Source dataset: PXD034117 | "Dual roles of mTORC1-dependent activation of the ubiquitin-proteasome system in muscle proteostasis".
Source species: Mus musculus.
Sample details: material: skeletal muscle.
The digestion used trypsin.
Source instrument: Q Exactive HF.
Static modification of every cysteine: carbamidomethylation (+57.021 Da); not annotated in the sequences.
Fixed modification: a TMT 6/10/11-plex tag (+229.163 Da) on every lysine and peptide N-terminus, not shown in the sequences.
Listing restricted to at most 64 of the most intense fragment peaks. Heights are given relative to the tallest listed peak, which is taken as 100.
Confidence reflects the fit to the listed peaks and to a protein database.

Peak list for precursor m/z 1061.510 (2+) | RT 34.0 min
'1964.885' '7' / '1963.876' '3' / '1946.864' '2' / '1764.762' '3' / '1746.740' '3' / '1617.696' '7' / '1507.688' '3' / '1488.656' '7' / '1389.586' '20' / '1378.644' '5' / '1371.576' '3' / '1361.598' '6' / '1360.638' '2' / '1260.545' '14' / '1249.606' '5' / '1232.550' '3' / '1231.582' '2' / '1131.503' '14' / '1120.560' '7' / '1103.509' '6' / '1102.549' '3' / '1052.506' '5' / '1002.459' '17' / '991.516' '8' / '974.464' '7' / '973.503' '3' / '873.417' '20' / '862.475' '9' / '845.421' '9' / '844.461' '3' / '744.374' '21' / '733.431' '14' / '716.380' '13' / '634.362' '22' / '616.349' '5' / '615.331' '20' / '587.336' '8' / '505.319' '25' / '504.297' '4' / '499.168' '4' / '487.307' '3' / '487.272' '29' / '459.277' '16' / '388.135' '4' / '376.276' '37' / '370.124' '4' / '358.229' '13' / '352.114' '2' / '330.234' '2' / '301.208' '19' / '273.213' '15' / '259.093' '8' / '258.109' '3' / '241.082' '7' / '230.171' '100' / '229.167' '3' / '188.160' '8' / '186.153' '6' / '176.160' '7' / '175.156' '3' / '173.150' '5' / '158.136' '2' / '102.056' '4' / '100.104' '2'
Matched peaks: 102.056 is imm. E; 230.171 is intact tag; 241.082 is internal EE-18; 258.109 is internal EQ; 259.093 is internal EE; 273.213 is a1; 301.208 is b1; 330.234 is a2; 358.229 is b2; 370.124 is internal EEE-18; 376.276 is y1; 388.135 is internal EEE; 459.277 is a3; 487.272 is b3; 487.307 is y2-18; 505.319 is y2; 587.336 is a4; 615.331 is b4; 616.349 is y3-18; 634.362 is y3; 716.380 is a5; 733.431 is y4; 744.374 is b5; 844.461 is y5-18; 845.421 is a6; 862.475 is y5; 873.417 is b6; 973.503 is y6-18; 974.464 is a7; 991.516 is y6; 1002.459 is b7; 1052.506 is prec-18^2; 1102.549 is y7-18; 1103.509 is a8; 1120.560 is y7; 1131.503 is b8; 1231.582 is y8-18; 1232.550 is a9; 1249.606 is y8; 1260.545 is b9; 1360.638 is y9-18; 1361.598 is a10; 1371.576 is b10-18; 1378.644 is y9; 1389.586 is b10; 1488.656 is b11; 1507.688 is y10; 1617.696 is b12; 1746.740 is b13
Rank 1: AGEQEEEEEEVEEK - 0.99
Theoretical neutral mass: 2121.0003 Da; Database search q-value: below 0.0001; Organism: Mus musculus